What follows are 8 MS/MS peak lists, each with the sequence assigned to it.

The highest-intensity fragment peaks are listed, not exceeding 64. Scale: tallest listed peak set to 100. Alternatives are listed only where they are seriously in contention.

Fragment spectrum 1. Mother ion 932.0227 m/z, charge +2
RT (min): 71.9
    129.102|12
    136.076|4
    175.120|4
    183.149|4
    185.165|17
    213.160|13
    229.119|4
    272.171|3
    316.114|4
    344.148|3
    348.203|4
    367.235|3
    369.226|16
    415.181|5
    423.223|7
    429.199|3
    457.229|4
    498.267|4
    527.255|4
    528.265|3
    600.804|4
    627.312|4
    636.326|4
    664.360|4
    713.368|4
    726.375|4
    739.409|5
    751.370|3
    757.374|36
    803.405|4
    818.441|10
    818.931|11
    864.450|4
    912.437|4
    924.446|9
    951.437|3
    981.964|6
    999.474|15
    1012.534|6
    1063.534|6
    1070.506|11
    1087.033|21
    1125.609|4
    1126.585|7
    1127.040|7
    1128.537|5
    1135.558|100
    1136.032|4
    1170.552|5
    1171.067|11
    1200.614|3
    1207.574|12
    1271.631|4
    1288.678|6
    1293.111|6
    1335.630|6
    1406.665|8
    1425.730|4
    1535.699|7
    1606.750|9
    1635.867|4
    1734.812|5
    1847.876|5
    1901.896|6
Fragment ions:
| m/z | ion |
|---|---|
| 527.26 | y5 |
| 739.41 | y7 |
| 1012.53 | y9 |
| 1125.61 | y10 |
| 1288.68 | y11 |
| 1425.73 | y12 |
| 713.37 | y12²⁺ |
| 1635.87 | y14 |
| 818.44 | y14²⁺ |
| 129.10 | y1-H2O |
| 1271.63 | y11-NH3 |
| 636.33 | y11-NH3²⁺ |
| 136.08 | Imm-Y |
Sequence: VKPLHYISWLVGHEGK
Assignment confidence: highly likely
PTMs: none | Share of listed intensity explained: 13% | Neutral mass: 1862.031 Da

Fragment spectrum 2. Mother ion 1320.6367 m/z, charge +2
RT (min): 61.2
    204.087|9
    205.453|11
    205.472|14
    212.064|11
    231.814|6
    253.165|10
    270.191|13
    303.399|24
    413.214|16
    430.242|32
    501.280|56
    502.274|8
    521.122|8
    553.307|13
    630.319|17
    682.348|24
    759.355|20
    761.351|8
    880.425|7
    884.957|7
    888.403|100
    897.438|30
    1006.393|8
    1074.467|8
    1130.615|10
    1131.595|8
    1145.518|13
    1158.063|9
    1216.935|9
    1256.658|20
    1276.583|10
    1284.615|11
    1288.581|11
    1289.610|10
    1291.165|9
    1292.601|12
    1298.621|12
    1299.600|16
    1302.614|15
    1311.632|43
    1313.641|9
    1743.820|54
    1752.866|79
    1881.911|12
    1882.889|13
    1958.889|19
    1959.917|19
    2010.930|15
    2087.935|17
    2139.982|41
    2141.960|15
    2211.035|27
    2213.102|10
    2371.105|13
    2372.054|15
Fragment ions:
| m/z | ion |
|---|---|
| 430.24 | y4 |
| 501.28 | y5 |
| 630.32 | y6 |
| 759.36 | y7 |
| 888.40 | y8 |
| 1074.47 | y10 |
| 1145.52 | y11 |
| 1743.82 | y16 |
| 1958.89 | y18 |
| 2087.94 | y19 |
| 2371.11 | y22 |
| 270.19 | b2 |
| 553.31 | b5 |
| 682.35 | b6 |
| 897.44 | b8 |
| 1752.87 | b16 |
| 1881.91 | b17 |
| 2010.93 | b18 |
| 2139.98 | b19 |
| 2211.04 | b20 |
| 413.21 | y4-NH3 |
| 253.17 | b2-NH3 |
| 880.43 | b8-NH3 |
| 1311.63 | prec-H2O²⁺ |
Sequence: IRGPEESQPPQLYAADEEEAPGTR
Assignment confidence: highly likely
PTMs: none | Share of listed intensity explained: 66% | Neutral mass: 2639.259 Da

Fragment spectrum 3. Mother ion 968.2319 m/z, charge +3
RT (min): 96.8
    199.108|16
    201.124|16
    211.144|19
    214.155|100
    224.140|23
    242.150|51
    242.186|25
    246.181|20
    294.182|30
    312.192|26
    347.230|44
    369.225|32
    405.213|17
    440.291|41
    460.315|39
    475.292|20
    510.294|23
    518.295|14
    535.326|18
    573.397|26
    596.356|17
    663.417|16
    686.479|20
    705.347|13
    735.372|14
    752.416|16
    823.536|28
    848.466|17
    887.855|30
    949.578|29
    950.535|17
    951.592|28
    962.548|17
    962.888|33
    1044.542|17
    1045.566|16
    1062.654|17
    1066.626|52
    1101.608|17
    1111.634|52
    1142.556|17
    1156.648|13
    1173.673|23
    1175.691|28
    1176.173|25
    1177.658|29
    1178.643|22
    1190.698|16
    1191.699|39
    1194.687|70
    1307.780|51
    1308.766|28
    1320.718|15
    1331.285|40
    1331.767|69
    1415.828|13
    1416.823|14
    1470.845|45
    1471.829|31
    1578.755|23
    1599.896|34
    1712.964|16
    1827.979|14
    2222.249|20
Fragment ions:
| m/z | ion |
|---|---|
| 246.18 | y2 |
| 347.23 | y3 |
| 460.32 | y4 |
| 573.40 | y5 |
| 686.48 | y6 |
| 823.54 | y7 |
| 951.59 | y8 |
| 1066.63 | y9 |
| 1194.69 | y10 |
| 1307.78 | y11 |
| 1470.85 | y12 |
| 1599.90 | y13 |
| 1712.96 | y14 |
| 1827.98 | y15 |
| 2222.25 | y19 |
| 1111.63 | y19²⁺ |
| 1175.69 | y20²⁺ |
| 1331.29 | y23²⁺ |
| 242.15 | b2 |
| 1190.70 | b11 |
| 1177.66 | y10-NH3 |
| 848.47 | y14-NH3²⁺ |
| 224.14 | b2-H2O |
| 535.33 | b5-H2O |
| 663.42 | b6-H2O |
| 1173.67 | b11-NH3 |
| 1415.83 | b13-NH3 |
| 1156.65 | b20-H2O²⁺ |
| 1320.72 | b23-NH3²⁺ |
| 214.16 | a2 |
| 962.55 | prec-NH3³⁺ |
| 199.11 | internal PT |
| 201.12 | internal TV |
| 211.14 | internal LP |
| 242.19 | internal LK |
| 294.18 | internal LPT-H2O |
| 312.19 | internal LPT |
| 405.21 | internal YLQ |
| 440.29 | internal PTLK |
| 510.29 | internal PILAD |
| 962.89 | prec-NH3³⁺ M+1 |
| 1416.82 | b13-NH3 M+1 |
Sequence: QLPTLKPILADIEYLQDQHLLLTVK
Assignment confidence: almost certain
PTMs: none | Share of listed intensity explained: 70% | Neutral mass: 2901.674 Da

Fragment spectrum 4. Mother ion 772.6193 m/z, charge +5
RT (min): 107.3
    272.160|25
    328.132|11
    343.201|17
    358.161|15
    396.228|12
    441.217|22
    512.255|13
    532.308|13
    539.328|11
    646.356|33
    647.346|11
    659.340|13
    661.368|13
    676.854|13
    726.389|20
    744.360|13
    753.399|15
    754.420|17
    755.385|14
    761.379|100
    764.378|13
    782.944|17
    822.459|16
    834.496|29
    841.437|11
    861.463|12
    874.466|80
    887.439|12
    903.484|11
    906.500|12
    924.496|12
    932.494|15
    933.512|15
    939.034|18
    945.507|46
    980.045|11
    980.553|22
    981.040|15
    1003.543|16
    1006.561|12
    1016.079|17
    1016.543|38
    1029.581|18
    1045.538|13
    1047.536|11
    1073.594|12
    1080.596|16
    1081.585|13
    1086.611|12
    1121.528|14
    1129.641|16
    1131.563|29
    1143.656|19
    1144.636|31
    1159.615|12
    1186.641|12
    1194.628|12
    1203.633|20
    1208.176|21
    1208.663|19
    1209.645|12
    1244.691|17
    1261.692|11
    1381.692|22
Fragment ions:
| m/z | ion |
|---|---|
| 532.31 | y5 |
| 646.36 | y6 |
| 761.38 | y7 |
| 874.47 | y8 |
| 945.51 | y9 |
| 1016.54 | y10 |
| 1131.56 | y11 |
| 1194.63 | y22²⁺ |
| 272.16 | b3 |
| 343.20 | b4 |
| 1006.56 | b19²⁺ |
| 1129.64 | b21²⁺ |
| 744.36 | y7-NH3 |
| 358.16 | internal LDE |
Sequence: TVAALALLFAIHSYKPAPFFVLDEIDAALDNTNIGK
Assignment confidence: highly likely
PTMs: none | Share of listed intensity explained: 37% | Neutral mass: 3858.060 Da

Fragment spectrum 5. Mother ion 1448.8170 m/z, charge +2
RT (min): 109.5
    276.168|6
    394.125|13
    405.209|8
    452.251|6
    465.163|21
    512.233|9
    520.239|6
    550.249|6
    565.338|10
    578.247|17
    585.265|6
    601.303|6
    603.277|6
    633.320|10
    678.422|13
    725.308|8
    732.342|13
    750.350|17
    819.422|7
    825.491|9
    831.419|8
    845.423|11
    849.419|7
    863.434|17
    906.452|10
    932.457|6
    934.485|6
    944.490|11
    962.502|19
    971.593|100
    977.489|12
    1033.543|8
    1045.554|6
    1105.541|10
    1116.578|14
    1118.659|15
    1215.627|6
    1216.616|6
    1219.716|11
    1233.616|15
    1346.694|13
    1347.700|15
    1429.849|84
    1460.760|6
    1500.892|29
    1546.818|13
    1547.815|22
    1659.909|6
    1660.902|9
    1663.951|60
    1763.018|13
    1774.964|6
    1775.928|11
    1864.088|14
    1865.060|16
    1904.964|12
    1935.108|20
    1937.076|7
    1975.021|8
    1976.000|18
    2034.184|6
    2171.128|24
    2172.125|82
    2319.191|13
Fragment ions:
| m/z | ion |
|---|---|
| 971.59 | y9 |
| 1118.66 | y10 |
| 1219.72 | y11 |
| 1429.85 | y13 |
| 1500.89 | y14 |
| 1663.95 | y15 |
| 1763.02 | y16 |
| 1864.09 | y17 |
| 1935.11 | y18 |
| 2034.18 | y19 |
| 750.35 | b7 |
| 863.43 | b8 |
| 962.50 | b9 |
| 1033.54 | b10 |
| 732.34 | b7-H2O |
| 845.42 | b8-H2O |
| 944.49 | b9-H2O |
| 1116.58 | b11-H2O |
| 1546.82 | b15-H2O |
| 452.25 | internal PPASV |
| 565.34 | internal PPASVL |
| 1547.82 | b15-H2O M+1 |
Sequence: FLTADMALVATVYAPITFPPASVLLFK
Assignment confidence: highly likely
PTMs: none | Share of listed intensity explained: 51% | Neutral mass: 2895.619 Da

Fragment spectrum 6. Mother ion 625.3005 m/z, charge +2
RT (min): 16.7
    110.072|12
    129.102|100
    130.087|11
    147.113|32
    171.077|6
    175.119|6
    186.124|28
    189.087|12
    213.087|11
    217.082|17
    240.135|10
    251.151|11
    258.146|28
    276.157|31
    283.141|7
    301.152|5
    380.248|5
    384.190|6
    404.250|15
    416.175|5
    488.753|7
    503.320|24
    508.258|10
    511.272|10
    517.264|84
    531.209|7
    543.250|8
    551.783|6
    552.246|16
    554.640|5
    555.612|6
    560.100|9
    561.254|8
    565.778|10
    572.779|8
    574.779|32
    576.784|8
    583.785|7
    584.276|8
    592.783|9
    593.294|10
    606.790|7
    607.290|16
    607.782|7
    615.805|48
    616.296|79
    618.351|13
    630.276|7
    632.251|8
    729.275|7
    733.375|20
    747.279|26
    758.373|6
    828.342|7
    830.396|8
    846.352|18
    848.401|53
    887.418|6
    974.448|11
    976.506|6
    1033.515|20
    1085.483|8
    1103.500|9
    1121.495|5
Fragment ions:
| m/z | ion |
|---|---|
| 147.11 | y1 |
| 276.16 | y2 |
| 404.25 | y3 |
| 503.32 | y4 |
| 618.35 | y5 |
| 733.38 | y6 |
| 848.40 | y7 |
| 976.51 | y8 |
| 488.75 | y8²⁺ |
| 1033.52 | y9 |
| 517.26 | y9²⁺ |
| 574.78 | y10²⁺ |
| 217.08 | b2 |
| 632.25 | b6 |
| 747.28 | b7 |
| 846.35 | b8 |
| 974.45 | b9 |
| 1103.50 | b10 |
| 552.25 | b10²⁺ |
| 129.10 | y1-H2O |
| 130.09 | y1-NH3 |
| 258.15 | y2-H2O |
| 830.40 | y7-H2O |
| 508.26 | y9-H2O²⁺ |
| 565.78 | y10-H2O²⁺ |
| 384.19 | b4-H2O |
| 729.28 | b7-H2O |
| 828.34 | b8-H2O |
| 1085.48 | b10-H2O |
| 543.25 | b10-H2O²⁺ |
| 189.09 | a2 |
| 616.30 | prec-H2O²⁺ |
| 186.12 | internal GK |
| 301.15 | internal DGK |
Sequence: TDGKDDDVKEK
Assignment confidence: almost certain
PTMs: none | Share of listed intensity explained: 74% | Neutral mass: 1248.586 Da

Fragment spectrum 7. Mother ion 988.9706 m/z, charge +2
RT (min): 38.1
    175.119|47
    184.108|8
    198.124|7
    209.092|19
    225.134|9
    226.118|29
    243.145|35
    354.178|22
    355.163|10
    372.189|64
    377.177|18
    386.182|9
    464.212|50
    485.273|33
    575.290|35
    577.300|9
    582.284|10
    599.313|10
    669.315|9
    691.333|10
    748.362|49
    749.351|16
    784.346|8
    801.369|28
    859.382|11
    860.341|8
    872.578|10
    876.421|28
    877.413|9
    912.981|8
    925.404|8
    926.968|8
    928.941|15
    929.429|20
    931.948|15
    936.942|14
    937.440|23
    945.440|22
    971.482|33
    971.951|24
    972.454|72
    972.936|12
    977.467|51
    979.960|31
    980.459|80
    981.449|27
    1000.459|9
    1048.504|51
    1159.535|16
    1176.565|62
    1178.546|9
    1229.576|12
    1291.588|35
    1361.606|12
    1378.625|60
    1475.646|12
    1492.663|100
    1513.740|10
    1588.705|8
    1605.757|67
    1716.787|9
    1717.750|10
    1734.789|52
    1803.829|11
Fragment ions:
| m/z | ion |
|---|---|
| 175.12 | y1 |
| 377.18 | y3 |
| 464.21 | y4 |
| 577.30 | y5 |
| 691.33 | y6 |
| 748.36 | y7 |
| 876.42 | y8 |
| 977.47 | y9 |
| 1048.50 | y10 |
| 1176.57 | y11 |
| 1291.59 | y12 |
| 1378.63 | y13 |
| 1492.66 | y14 |
| 1605.76 | y15 |
| 1734.79 | y16 |
| 931.95 | y17²⁺ |
| 243.15 | b2 |
| 372.19 | b3 |
| 485.27 | b4 |
| 599.31 | b5 |
| 801.37 | b7 |
| 929.43 | b8 |
| 1000.46 | b9 |
| 1229.58 | b11 |
| 1513.74 | b14 |
| 859.38 | y8-NH3 |
| 1159.54 | y11-NH3 |
| 1361.61 | y13-NH3 |
| 1475.65 | y14-NH3 |
| 1588.71 | y15-NH3 |
| 1716.79 | y16-H2O |
| 1717.75 | y16-NH3 |
| 225.13 | b2-H2O |
| 226.12 | b2-NH3 |
| 354.18 | b3-H2O |
| 355.16 | b3-NH3 |
| 582.28 | b5-NH3 |
| 669.32 | b6-NH3 |
| 784.35 | b7-NH3 |
| 979.96 | prec-H2O²⁺ |
| 980.46 | prec-NH3²⁺ |
Sequence: NKEINSDQATQGNISSDR
Assignment confidence: almost certain
PTMs: none | Share of listed intensity explained: 75% | Neutral mass: 1975.927 Da

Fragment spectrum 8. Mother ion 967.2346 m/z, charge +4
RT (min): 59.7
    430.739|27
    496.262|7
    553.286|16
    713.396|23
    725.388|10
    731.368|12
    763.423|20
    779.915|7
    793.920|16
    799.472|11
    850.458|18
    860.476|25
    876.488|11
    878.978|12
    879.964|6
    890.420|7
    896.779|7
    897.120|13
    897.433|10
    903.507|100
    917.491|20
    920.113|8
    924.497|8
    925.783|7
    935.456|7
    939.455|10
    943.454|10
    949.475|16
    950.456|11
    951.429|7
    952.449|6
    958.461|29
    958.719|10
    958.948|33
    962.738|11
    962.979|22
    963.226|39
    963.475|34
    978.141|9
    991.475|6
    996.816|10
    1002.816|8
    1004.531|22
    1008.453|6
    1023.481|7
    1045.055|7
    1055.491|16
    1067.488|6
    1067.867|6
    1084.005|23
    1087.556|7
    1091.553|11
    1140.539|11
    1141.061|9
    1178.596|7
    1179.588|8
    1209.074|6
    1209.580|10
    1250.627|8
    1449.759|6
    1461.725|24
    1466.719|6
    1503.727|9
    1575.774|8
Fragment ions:
| m/z | ion |
|---|---|
| 496.26 | y4 |
| 553.29 | y5 |
| 763.42 | y7 |
| 860.48 | y8 |
| 430.74 | y8²⁺ |
| 917.49 | y9 |
| 1004.53 | y10 |
| 1091.55 | y11 |
| 1178.60 | y12 |
| 1055.49 | y24²⁺ |
| 1084.01 | y25²⁺ |
| 1140.54 | y26²⁺ |
| 1209.07 | y27²⁺ |
| 799.47 | b7 |
| 1449.76 | b13 |
| 725.39 | b13²⁺ |
| 793.92 | b14²⁺ |
| 850.46 | b15²⁺ |
| 878.98 | b16²⁺ |
| 896.78 | b28³⁺ |
| 925.78 | b29³⁺ |
| 1503.73 | b32²⁺ |
| 1002.82 | b32³⁺ |
| 1466.72 | b31-NH3²⁺ |
| 962.74 | prec-H2O⁴⁺ |
| 962.98 | prec-NH3⁴⁺ |
| 897.12 | b28³⁺ M+1 |
| 963.23 | prec-NH3⁴⁺ M+1 |
| 963.48 | prec-NH3⁴⁺ M+2 |
| 1209.58 | y27²⁺ M+1 |
Sequence: VRESLTLPSHSLEHLGPPHGGGGGGGSNSSSGPPLGPSHR
Assignment confidence: highly likely
PTMs: none | Share of listed intensity explained: 50% | Neutral mass: 3864.909 Da

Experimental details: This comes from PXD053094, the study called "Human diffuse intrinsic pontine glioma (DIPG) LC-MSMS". Taxonomy: Homo sapiens. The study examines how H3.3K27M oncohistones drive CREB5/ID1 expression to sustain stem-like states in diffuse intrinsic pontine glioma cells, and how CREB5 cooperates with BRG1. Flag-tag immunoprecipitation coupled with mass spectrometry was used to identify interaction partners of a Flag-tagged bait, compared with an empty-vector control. Sample conditions: material: anti-Flag immunoprecipitate from whole-cell lysate; extract: Flag affinity pull-down, SDS-PAGE gel bands. enzyme=trypsin. Acquisition details: instrument Q Exactive HF, fragmentation HCD.